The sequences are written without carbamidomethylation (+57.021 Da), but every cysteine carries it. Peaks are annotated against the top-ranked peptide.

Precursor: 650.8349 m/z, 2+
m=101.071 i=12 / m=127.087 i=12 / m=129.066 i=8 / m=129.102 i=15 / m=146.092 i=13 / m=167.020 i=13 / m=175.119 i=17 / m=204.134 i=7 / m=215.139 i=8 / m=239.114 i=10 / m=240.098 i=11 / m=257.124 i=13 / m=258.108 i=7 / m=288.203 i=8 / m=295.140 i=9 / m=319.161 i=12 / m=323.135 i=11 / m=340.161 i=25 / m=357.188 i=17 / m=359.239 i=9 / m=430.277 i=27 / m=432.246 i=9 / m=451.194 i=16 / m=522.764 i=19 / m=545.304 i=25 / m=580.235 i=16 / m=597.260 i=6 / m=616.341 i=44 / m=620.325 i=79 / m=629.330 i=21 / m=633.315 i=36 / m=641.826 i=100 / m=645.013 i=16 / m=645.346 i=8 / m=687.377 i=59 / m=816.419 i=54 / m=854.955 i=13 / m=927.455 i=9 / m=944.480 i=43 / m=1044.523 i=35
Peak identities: 641.826 parent-18(2+), 687.377 y7, 816.419 y8, 616.341 y6, 944.480 y9, 430.277 y4, 545.304 y5, 340.161 b3-17, 175.119 y1, 357.188 b3, 101.071 a1, 240.098 internal QE-18, 927.455 y9-17, 359.239 y3, 288.203 y2, 258.108 internal QE, 597.260 b5-17
Putative peptide: QGK[Carbamyl]QEAADAALR
How sure: 85%
Also possible: something unlisted, 15%
Modifications: carbamylation on K3
Elemental formula: C52H89N19O20
Precursor error: +1.6 ppm
Backbone bonds with an ion: 9 of 11
From protein: Double-stranded RNA-specific adenosine deaminase (ADAR, P55265)
Location: 779-790
Stretches of unproven order: Q1-K3

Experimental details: Species sampled: Homo sapiens. Recorded for this sample: strain: HEK-293T; material: cells. enzyme=trypsin. Instrument and fragmentation method: Q Exactive, HCD.